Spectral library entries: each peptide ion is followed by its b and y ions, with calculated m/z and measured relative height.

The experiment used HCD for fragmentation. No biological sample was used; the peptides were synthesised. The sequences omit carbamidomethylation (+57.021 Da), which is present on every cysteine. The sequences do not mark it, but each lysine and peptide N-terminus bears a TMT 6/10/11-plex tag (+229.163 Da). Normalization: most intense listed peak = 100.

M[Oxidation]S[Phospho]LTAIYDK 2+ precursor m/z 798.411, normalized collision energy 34
376.276 [100] (y1)
377.206 [14] (b1)
491.303 [19] (y2)
544.204 [2] (b2)
654.366 [37] (y3)
767.450 [17] (y4)
838.487 [22] (y5)
939.535 [19] (y6)
942.457 [1] (b6)
1052.619 [15] (y7)
1219.617 [2] (y8)
1220.547 [2] (b8)

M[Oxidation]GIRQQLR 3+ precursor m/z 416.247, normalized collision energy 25
175.119 [100] (y1)
272.664 [10] (y4++)
288.203 [13] (y2)
350.714 [3] (y5++)
352.210 [23] (b4++)
377.206 [7] (b1)
407.256 [10] (y6++)
434.227 [23] (b2)
435.767 [60] (y7++)
480.268 [63] (b6++)
536.810 [70] (b7++)
544.320 [60] (y4)
547.311 [23] (b3)

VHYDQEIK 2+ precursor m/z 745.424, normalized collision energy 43
329.239 [100] (b1)
376.276 [79] (y1)
466.298 [55] (b2)
489.360 [37] (y2)
618.402 [18] (y3)
629.361 [13] (b3)
744.388 [38] (b4)
746.461 [32] (y4)
861.488 [19] (y5)
872.446 [9] (b5)
1001.489 [9] (b6)
1024.551 [16] (y6)
1161.610 [9] (y7)

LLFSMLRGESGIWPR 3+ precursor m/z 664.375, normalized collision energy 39
175.119 [52] (y1)
272.172 [61] (y2)
343.254 [57] (b1)
456.338 [42] (b2)
458.251 [30] (y3)
529.281 [6] (y9++)
545.836 [27] (b7++)
571.335 [6] (y4)
574.347 [6] (b8++)
585.823 [6] (y10++)
603.407 [35] (b3)
628.357 [22] (y5)
638.868 [26] (b9++)
651.343 [8] (y11++)
682.384 [9] (b10++)
690.439 [77] (b4)
694.859 [13] (y12++)
710.895 [90] (b11++)
715.389 [64] (y6)
767.437 [100] (b12++)
768.393 [39] (y13++)
821.479 [48] (b5)
824.935 [57] (y14++)
844.431 [16] (y7)
860.476 [48] (b13++)
901.453 [82] (y8)
909.003 [17] (b14++)
934.563 [14] (b6)
1420.782 [3] (b11)
1533.866 [3] (b12)

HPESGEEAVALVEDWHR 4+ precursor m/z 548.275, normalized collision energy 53
175.119 [43] (y1)
232.645 [2] (b2++)
297.166 [12] (b3++)
312.178 [10] (y2)
340.682 [13] (b4++)
367.229 [100] (b1)
369.193 [22] (b5++)
433.714 [35] (b6++)
464.282 [1] (b2)
498.235 [48] (b7++)
533.754 [9] (b8++)
593.324 [16] (b3)
613.284 [7] (y4)
680.357 [6] (b4)
737.378 [10] (b5)
742.327 [8] (y5)
841.395 [5] (y6)
866.421 [13] (b6)
954.479 [2] (y7)
995.463 [7] (b7)
1066.500 [4] (b8)

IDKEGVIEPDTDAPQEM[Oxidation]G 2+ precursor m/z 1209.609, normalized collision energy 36
223.075 [13] (y2)
343.254 [9] (b1)
352.117 [18] (y3)
458.281 [40] (b2)
480.176 [5] (y4)
577.229 [100] (y5)
648.266 [11] (y6)
720.429 [5] (b9++)
777.943 [43] (b10++)
815.539 [13] (b3)
828.466 [5] (b11++)
885.980 [77] (b12++)
921.498 [31] (b13++)
944.582 [24] (b4)
970.025 [4] (b14++)
1001.603 [29] (b5)
1034.054 [5] (b15++)
1098.575 [4] (b16++)
1100.672 [49] (b6)
1213.756 [35] (b7)
1342.798 [58] (b8)
1554.878 [10] (b10)
1770.953 [15] (b12)
1841.990 [4] (b13)

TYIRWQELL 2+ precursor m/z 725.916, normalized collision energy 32
132.102 [5] (y1)
245.186 [15] (y2)
331.218 [19] (b1)
374.229 [3] (y3)
382.237 [18] (b4++)
475.276 [8] (b5++)
494.281 [12] (b2)
539.306 [15] (b6++)
603.827 [100] (b7++)
607.365 [15] (b3)
660.369 [81] (b8++)
763.466 [7] (b4)
844.468 [5] (y6)
949.546 [1] (b5)
957.552 [5] (y7)
1077.604 [3] (b6)
1120.615 [15] (y8)
1206.647 [4] (b7)

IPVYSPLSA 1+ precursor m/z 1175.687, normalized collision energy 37
177.087 [3] (y2)
290.171 [2] (y3)
343.254 [100] (b1)
387.224 [16] (y4)
440.307 [16] (b2)
474.256 [4] (y5)
539.375 [24] (b3)
702.439 [13] (b4)
789.471 [7] (b5)
833.440 [1] (y8)

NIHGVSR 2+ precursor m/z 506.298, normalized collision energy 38
175.119 [56] (y1)
262.151 [7] (y2)
278.154 [3] (y5++)
326.192 [100] (b4++)
344.213 [48] (b1)
361.219 [3] (y3)
375.727 [20] (b5++)
418.241 [21] (y4)
419.243 [14] (b6++)
457.297 [42] (b2)
555.300 [29] (y5)
594.356 [25] (b3)
651.378 [26] (b4)
668.384 [21] (y6)
750.446 [16] (b5)

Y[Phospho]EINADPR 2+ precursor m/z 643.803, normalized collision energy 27
175.119 [3] (y1)
272.172 [100] (y2)
387.199 [1] (y3)
602.242 [2] (b2)
715.327 [1] (b3)
829.369 [2] (b4)
900.407 [2] (b5)
1015.434 [60] (b6)

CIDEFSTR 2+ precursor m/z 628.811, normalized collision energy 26
175.119 [24] (y1)
276.167 [4] (y2)
363.199 [2] (y3)
390.201 [13] (b1)
503.285 [8] (b2)
510.267 [37] (y4)
618.312 [100] (b3)
639.310 [94] (y5)
747.354 [48] (b4)
754.337 [8] (y6)
867.421 [11] (y7)
894.423 [20] (b5)
981.455 [16] (b6)
1082.503 [14] (b7)

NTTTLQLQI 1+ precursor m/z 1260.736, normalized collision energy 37
344.213 [43] (b1)
445.261 [38] (b2)
546.308 [60] (b3)
647.356 [100] (b4)
760.440 [62] (b5)
888.499 [79] (b6)
1001.583 [12] (b7)
1129.641 [7] (b8)